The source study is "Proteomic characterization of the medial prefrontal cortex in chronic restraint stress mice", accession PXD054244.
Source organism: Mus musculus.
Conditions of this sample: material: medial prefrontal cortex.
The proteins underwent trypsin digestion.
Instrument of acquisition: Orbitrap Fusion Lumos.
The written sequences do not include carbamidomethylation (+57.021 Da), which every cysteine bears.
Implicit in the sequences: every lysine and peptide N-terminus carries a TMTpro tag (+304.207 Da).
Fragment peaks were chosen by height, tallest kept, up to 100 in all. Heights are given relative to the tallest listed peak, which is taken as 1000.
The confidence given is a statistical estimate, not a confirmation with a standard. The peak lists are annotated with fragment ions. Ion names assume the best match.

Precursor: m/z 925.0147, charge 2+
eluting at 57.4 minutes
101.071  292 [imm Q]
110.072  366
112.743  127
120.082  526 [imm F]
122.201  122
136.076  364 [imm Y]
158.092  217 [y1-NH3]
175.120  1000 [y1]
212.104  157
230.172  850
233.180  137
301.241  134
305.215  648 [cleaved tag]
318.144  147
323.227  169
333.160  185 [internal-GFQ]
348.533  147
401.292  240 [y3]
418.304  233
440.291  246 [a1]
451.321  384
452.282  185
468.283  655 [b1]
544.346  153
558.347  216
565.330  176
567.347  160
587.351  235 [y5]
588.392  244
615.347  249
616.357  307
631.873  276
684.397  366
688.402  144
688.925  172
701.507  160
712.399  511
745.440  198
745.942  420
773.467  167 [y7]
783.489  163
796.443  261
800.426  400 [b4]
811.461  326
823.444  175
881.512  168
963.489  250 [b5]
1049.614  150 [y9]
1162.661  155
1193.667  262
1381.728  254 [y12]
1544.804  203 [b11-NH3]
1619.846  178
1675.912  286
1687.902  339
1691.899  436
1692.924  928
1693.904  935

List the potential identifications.
  YGFQYISVGELLR: 98%

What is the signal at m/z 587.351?
Assignment for m/z 587.351: y5, i.e. the last 5 residues (GELLR), charge 1+.

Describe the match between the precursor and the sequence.
Theoretical m/z 925.0126; mass error +2.3 ppm.

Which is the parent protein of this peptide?
Adenylate kinase isoenzyme 5 (Ak5, Q920P5), residues 156 to 168.